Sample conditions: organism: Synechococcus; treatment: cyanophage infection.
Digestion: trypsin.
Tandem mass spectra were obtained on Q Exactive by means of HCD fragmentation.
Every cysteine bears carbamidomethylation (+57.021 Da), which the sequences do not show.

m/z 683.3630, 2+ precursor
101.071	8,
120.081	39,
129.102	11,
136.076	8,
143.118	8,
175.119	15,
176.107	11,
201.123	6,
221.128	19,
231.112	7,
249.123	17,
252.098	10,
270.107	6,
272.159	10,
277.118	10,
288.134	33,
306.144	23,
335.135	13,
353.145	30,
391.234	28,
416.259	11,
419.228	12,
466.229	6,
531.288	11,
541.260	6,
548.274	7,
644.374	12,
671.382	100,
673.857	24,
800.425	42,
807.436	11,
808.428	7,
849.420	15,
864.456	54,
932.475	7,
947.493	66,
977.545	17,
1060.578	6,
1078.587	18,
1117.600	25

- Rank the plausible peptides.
  FTGLFEPTAGAVR
Confidence in the match: confident
Also possible: none close

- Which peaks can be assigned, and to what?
  175.119,y1+ +R
671.382,y7+
800.425,y8+ +E
947.493,y9+ +F
1060.578,y10+ +L
1117.600,y11+ +G
249.123,b2+ +FT
306.144,b3+ +G
419.228,b4+ +L
231.112,b2-H2O+
288.134,b3-H2O+
221.128,a2+
391.234,a4+
272.159,internal TGL
277.118,internal FE
120.081,immonium F

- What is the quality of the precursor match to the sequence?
  The error is +1.9 ppm relative to the theoretical m/z of 683.3617.